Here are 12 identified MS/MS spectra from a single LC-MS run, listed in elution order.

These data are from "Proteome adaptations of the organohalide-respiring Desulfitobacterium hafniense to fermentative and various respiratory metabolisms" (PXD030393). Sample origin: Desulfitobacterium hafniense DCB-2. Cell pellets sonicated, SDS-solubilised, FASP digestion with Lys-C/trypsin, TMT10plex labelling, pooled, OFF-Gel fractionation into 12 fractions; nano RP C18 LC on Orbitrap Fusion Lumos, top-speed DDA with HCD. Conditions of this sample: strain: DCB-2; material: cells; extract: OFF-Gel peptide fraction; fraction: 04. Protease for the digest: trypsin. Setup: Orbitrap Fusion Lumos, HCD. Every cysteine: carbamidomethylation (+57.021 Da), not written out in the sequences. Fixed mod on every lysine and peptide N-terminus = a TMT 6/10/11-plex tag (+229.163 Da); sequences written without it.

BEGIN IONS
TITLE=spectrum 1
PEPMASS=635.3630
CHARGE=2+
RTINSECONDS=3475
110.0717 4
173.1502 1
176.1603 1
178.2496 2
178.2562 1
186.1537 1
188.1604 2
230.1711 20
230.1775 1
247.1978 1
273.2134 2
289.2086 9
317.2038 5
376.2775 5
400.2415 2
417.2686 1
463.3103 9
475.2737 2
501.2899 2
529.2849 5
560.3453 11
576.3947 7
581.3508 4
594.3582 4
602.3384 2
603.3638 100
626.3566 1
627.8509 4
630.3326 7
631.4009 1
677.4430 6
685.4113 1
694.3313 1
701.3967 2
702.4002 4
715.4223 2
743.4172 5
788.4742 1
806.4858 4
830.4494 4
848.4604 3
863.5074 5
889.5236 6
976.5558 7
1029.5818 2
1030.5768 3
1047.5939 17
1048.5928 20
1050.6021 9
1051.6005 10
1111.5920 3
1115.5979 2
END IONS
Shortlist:
  SM[Oxidation]ETISK, fairly confident, 90%
Backbone bonds with an ion: 6 of 6; Protein match: Glutamine synthetase catalytic region (Dhaf_1327, B8G265)
Annotated peaks: 376.28 is y1 +K; 463.31 is y2 +S; 576.39 is y3 +I; 677.44 is y4 +T; 806.49 is y5 +E; 317.20 is b1 +S; 694.33 is b4 +M[Oxidation]ET; 788.47 is y5-H2O; 889.52 is y6-CH4SO; 400.24 is b2-CH4SO; 529.28 is b3-CH4SO; 630.33 is b4-CH4SO; 743.42 is b5-CH4SO; 830.45 is b6-CH4SO; 289.21 is a1; 603.36 is prec-CH4SO^2; 626.36 is prec-H2O^2; 230.17 is intact tag

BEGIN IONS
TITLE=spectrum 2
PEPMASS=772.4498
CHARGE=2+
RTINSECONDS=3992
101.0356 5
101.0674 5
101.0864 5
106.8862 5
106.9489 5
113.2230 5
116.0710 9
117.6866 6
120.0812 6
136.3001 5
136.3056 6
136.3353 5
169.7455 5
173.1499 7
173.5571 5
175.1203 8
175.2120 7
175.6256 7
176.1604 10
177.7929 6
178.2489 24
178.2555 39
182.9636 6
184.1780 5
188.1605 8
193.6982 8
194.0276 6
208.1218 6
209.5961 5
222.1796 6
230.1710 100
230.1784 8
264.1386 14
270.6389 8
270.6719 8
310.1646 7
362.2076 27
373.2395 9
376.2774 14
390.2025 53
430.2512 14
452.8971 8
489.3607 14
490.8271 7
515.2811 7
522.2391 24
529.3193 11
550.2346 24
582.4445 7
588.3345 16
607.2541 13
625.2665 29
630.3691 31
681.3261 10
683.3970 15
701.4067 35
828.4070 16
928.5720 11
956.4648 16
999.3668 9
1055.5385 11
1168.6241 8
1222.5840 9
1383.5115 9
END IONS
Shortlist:
  GNNTPDQVIK, fairly confident, 90%
Backbone bonds with an ion: 6 of 9; Protein match: Metal dependent phosphohydrolase (Dhaf_3139, B8G0A1)
Annotated peaks: 376.28 is y1 +K; 489.36 is y2 +I; 928.57 is y6; 515.28 is b3 +GNN; 828.41 is b6 +TPD; 956.46 is b7 +Q; 1055.54 is b8 +V; 1168.62 is b9 +I; 373.24 is a2; 230.17 is intact tag

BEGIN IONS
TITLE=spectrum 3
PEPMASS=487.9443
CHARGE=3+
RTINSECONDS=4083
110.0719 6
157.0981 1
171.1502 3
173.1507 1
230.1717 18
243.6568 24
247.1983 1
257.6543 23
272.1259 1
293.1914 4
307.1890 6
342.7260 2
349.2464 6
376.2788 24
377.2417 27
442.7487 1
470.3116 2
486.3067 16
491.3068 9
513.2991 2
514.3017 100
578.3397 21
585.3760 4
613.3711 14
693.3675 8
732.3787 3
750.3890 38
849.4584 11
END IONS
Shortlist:
  FHVVGDSDK, confident, 99%
Backbone bonds with an ion: 8 of 8; Protein match: Uncharacterized protein (Dhaf_0245, B8G0P4)
Annotated peaks: 376.28 is y1 +K; 491.31 is y2 +D; 578.34 is y3 +S; 693.37 is y4 +D; 750.39 is y5 +G; 849.46 is y6 +V; 377.24 is b1 +F; 514.30 is b2 +H; 257.65 is b2^2; 613.37 is b3 +V; 307.19 is b3^2; 442.75 is b6^2 +VGD; 732.38 is y5-H2O; 349.25 is a1; 486.31 is a2; 585.38 is a3; 157.10 is VG internal; 272.13 is VGD internal; 110.07 is immonium H; 230.17 is intact tag

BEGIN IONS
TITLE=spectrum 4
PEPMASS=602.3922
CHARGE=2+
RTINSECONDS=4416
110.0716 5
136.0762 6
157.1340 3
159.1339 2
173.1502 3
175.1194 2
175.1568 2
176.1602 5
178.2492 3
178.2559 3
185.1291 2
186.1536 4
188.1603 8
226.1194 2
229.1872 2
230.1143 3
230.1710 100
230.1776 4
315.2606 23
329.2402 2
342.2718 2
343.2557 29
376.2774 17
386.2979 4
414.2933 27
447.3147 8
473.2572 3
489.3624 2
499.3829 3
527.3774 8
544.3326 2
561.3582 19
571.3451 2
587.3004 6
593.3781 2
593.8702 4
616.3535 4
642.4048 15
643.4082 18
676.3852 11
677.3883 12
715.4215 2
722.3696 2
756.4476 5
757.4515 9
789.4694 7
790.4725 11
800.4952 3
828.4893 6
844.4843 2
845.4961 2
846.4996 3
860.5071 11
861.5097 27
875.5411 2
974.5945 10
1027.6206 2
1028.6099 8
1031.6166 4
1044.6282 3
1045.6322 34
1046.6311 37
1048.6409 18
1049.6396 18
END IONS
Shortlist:
  VTGEVIK, fairly confident, 85%
  something unlisted, doubtful, 15%
Backbone bonds with an ion: 4 of 6; Protein match: 1-deoxy-D-xylulose-5-phosphate synthase (dxs, B8FQ45)
Annotated peaks: 376.28 is y1 +K; 489.36 is y2 +I; 875.54 is y6; 329.24 is b1 +V; 616.35 is b4 +TGE; 715.42 is b5 +V; 230.17 is intact tag
Apparently also in the isolation window: IAIDNAK (2+), giving 414.29 is b2; 447.31 is y2; 527.38 is b3; 561.36 is y3; 642.40 is b4; 676.39 is y4; 756.45 is b5; 789.47 is y5; 860.51 is y6

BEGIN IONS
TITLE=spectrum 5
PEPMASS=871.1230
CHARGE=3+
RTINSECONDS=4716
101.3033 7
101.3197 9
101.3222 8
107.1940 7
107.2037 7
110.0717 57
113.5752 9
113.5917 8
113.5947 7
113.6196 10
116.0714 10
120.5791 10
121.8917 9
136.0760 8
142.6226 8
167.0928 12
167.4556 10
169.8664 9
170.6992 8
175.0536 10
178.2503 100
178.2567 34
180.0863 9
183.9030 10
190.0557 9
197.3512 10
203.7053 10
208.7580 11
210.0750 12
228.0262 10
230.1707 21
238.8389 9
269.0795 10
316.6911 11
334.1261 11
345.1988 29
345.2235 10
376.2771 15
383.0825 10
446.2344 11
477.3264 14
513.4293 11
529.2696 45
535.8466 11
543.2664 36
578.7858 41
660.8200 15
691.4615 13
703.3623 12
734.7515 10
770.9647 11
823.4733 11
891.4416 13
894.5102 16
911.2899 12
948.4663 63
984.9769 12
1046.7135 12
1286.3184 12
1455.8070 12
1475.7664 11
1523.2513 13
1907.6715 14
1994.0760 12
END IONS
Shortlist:
  DPQGYTGHAYLGIDAGSTTTK, fairly confident, 90%
Backbone bonds with an ion: 9 of 20; Protein match: CoA-substrate-specific enzyme activase (Dhaf_2933, B8FYN3)
Annotated peaks: 376.28 is y1 +K; 477.33 is y2 +T; 823.47 is y6; 894.51 is y7 +A; 1455.81 is y12; 345.20 is b1 +D; 891.44 is b6; 948.47 is b7 +G; 543.27 is b8^2 +H; 578.79 is b9^2 +A; 110.07 is immonium H; 136.08 is immonium Y; 230.17 is intact tag

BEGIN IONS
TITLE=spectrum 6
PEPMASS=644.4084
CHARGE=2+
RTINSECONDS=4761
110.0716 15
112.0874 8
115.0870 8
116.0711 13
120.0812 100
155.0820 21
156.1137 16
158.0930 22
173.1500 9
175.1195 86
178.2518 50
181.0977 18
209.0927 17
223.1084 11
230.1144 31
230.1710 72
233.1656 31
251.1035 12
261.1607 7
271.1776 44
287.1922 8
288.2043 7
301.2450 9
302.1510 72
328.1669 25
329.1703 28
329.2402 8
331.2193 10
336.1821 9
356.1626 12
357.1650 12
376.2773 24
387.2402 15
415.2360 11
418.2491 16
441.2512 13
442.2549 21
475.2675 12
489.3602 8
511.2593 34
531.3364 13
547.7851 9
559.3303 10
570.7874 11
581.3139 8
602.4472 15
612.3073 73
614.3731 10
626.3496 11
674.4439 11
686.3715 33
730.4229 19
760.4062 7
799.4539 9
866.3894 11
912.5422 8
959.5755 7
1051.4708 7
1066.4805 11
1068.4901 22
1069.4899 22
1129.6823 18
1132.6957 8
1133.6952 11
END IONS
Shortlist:
  GGQVDILK, fairly confident, 90%
Backbone bonds with an ion: 4 of 7; Protein match: Ribosome biogenesis GTPase A (Dhaf_3753, B8FRK9)
Annotated peaks: 376.28 is y1 +K; 489.36 is y2 +L; 602.45 is y3 +I; 287.19 is b1 +G; 686.37 is b5; 799.45 is b6 +I; 912.54 is b7 +L; 230.17 is intact tag

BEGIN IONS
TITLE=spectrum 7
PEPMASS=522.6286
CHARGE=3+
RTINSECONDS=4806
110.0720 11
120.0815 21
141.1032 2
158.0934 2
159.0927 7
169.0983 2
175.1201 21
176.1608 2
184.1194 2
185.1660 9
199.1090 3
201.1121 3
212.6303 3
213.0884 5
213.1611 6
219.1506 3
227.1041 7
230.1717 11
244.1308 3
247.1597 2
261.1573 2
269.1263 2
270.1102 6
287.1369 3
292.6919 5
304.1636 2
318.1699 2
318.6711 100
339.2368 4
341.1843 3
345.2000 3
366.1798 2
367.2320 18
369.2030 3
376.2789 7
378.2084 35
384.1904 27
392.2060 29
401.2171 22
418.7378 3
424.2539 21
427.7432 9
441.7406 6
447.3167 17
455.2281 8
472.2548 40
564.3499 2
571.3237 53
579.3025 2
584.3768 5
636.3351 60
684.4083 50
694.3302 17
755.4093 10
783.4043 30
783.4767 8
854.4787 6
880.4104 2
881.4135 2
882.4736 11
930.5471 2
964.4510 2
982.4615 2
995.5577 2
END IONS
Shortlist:
  HGPDFVLVAPER, confident, 99%
Backbone bonds with an ion: 11 of 11; Protein match: DNA-directed RNA polymerase subunit beta (rpoB, B8G1V8)
Annotated peaks: 175.12 is y1 +R; 304.16 is y2 +E; 401.22 is y3 +P; 201.11 is y3^2; 472.25 is y4 +A; 571.32 is y5 +V; 684.41 is y6 +L; 783.48 is y7 +V; 930.55 is y8 +F; 367.23 is b1 +H; 184.12 is b1^2; 424.25 is b2 +G; 212.63 is b2^2; 261.16 is b3^2 +P; 636.34 is b4 +D; 318.67 is b4^2; 783.40 is b5 +F; 392.21 is b5^2; 882.47 is b6 +V; 441.74 is b6^2; 995.56 is b7 +L; 158.09 is y1-NH3; 287.14 is y2-NH3; 384.19 is y3-NH3; 455.23 is y4-NH3; 339.24 is a1; 755.41 is a5; 854.48 is a6; 141.10 is AP-CO internal; 169.10 is AP internal; 185.17 is VL-CO internal; 199.11 is PE-CO internal; 213.09 is PD internal; 213.16 is VL internal; 227.10 is PE internal; 270.11 is GPD internal; 110.07 is immonium H; 120.08 is immonium F; 230.17 is intact tag

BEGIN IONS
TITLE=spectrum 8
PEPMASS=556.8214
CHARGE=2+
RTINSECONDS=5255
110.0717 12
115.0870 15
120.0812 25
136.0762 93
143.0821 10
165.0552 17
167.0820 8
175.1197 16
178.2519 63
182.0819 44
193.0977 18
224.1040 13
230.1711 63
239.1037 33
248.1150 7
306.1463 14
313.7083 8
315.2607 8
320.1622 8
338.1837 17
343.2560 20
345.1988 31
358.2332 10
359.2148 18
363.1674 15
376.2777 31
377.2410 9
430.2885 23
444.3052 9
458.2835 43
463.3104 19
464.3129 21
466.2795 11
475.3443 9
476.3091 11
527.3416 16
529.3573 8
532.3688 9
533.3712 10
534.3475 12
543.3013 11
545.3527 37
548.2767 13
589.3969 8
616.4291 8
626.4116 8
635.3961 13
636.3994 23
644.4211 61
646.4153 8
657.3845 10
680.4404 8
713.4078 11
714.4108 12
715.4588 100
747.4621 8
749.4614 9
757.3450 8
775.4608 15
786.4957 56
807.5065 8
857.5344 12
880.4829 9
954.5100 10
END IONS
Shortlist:
  FVLGEYR, confident, 98%
Backbone bonds with an ion: 6 of 6; Protein match: GCN5-related N-acetyltransferase (Dhaf_2807, B8FXB2)
Annotated peaks: 175.12 is y1 +R; 338.18 is y2 +Y; 377.24 is b1 +F; 476.31 is b2 +V; 589.40 is b3 +L; 646.42 is b4 +G; 775.46 is b5 +E; 747.46 is a5; 120.08 is immonium F; 136.08 is immonium Y; 230.17 is intact tag

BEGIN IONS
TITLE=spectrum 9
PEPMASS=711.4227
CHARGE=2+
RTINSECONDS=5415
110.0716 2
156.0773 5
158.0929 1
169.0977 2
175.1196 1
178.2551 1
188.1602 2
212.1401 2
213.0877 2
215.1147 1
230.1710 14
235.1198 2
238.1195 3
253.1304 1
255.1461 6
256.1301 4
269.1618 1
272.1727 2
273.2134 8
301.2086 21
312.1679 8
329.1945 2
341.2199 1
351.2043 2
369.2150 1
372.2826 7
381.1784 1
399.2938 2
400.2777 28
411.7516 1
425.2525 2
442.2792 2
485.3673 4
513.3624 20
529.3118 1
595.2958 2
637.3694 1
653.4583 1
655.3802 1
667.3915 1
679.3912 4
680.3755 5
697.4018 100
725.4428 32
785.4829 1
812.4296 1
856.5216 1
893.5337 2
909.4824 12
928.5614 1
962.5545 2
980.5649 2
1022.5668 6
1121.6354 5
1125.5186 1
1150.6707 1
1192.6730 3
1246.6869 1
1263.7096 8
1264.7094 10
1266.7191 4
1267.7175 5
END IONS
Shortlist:
  AVLPDPASLGPR, confident, 99%
Backbone bonds with an ion: 10 of 11; Protein match: Saccharopine dehydrogenase (Dhaf_1555, B8FP80)
Annotated peaks: 175.12 is y1 +R; 272.17 is y2 +P; 329.19 is y3 +G; 442.28 is y4 +L; 529.31 is y5 +S; 697.40 is y7 +PA; 812.43 is y8 +D; 909.48 is y9 +P; 1022.57 is y10 +L; 1121.64 is y11 +V; 301.21 is b1 +A; 400.28 is b2 +V; 513.36 is b3 +L; 725.44 is b5 +PD; 893.53 is b7 +PA; 980.56 is b8 +S; 1150.67 is b10 +LG; 158.09 is y1-NH3; 255.15 is y2-NH3; 312.17 is y3-NH3; 425.25 is y4-NH3; 679.39 is y7-H2O; 680.38 is y7-NH3; 962.55 is b8-H2O; 273.21 is a1; 372.28 is a2; 485.37 is a3; 169.10 is PA internal; 213.09 is PD internal; 238.12 is PAS-H2O internal; 256.13 is PAS internal; 369.22 is PASL internal; 381.18 is PDPA internal; 230.17 is intact tag

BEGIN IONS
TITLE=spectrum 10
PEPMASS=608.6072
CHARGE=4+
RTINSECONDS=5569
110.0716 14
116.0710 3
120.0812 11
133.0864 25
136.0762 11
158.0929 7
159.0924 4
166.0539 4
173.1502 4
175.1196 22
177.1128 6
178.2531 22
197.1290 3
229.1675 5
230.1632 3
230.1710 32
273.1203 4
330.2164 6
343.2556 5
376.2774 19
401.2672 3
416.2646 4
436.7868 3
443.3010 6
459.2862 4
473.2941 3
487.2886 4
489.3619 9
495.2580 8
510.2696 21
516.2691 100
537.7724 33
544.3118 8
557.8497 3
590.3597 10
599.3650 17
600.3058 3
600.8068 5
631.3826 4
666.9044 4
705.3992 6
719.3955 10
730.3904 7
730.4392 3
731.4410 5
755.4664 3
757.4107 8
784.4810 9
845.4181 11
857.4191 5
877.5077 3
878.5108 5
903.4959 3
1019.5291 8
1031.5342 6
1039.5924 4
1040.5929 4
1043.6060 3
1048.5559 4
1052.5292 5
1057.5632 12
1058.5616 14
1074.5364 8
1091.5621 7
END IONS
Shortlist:
  LGFGDAFDKPVAEHIK, fairly confident, 90%
Backbone bonds with an ion: 8 of 15; Protein match: Molybdopterin oxidoreductase (Dhaf_3471, B8FQ28)
Annotated peaks: 376.28 is y1 +K; 489.36 is y2 +I; 755.47 is y4 +EH; 343.26 is b1 +L; 719.40 is b5; 1052.53 is b8 +AFD; 705.40 is b9^2 +K; 903.50 is b13^2; 110.07 is immonium H; 120.08 is immonium F; 230.17 is intact tag

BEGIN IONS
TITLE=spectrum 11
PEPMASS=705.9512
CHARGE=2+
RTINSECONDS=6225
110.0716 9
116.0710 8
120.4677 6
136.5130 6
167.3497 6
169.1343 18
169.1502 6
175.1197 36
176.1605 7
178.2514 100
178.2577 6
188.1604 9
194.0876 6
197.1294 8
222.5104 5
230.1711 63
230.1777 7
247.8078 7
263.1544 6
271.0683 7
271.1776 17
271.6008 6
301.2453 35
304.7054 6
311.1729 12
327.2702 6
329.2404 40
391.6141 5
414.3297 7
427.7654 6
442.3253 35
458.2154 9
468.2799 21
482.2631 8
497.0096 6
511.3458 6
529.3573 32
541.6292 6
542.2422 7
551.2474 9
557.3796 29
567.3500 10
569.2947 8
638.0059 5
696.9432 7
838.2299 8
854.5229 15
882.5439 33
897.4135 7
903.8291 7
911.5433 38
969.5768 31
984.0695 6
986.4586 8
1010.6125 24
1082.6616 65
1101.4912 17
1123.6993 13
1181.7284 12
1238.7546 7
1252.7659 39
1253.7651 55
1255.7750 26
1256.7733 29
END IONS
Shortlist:
  VLSPVEGVILR, confident, 99%
Backbone bonds with an ion: 8 of 10; Protein match: Cell shape-determining protein MreC (Dhaf_4350, B8FVF3)
Annotated peaks: 175.12 is y1 +R; 557.38 is y5; 882.54 is y8 +PVE; 969.58 is y9 +S; 1082.66 is y10 +L; 329.24 is b1 +V; 442.33 is b2 +L; 529.36 is b3 +S; 854.52 is b6 +PVE; 911.54 is b7 +G; 1010.61 is b8 +V; 1123.70 is b9 +I; 271.18 is y2-NH3; 511.35 is b3-H2O; 301.25 is a1; 414.33 is a2; 696.94 is prec-H2O^2; 169.13 is PV-CO internal; 197.13 is PV internal; 482.26 is PVEGV internal; 230.17 is intact tag

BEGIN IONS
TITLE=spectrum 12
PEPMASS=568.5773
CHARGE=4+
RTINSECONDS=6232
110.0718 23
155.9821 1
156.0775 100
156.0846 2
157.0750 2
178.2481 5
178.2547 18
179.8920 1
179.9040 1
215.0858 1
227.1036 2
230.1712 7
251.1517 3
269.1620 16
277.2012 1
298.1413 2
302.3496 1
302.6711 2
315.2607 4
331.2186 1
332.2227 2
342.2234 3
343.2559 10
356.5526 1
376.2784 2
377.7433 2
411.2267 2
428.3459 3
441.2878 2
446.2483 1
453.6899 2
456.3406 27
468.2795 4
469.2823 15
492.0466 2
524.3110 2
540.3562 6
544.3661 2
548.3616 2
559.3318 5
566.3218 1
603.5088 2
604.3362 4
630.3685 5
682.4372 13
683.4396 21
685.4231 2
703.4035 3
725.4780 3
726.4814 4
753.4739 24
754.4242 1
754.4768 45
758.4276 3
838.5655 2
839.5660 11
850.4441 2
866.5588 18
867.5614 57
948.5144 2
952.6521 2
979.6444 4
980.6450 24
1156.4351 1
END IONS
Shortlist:
  TDLAQLPATLADFHTAK, fairly confident, 90%
Backbone bonds with an ion: 9 of 16; Protein match: Extracellular solute-binding protein family 1 (Dhaf_4723, B8FYW6)
Annotated peaks: 376.28 is y1 +K; 548.36 is y3 +TA; 685.42 is y4 +H; 566.32 is y8^2; 331.22 is b1 +T; 446.25 is b2 +D; 559.33 is b3 +L; 630.37 is b4 +A; 758.43 is b5 +Q; 948.51 is b16^2; 110.07 is immonium H; 230.17 is intact tag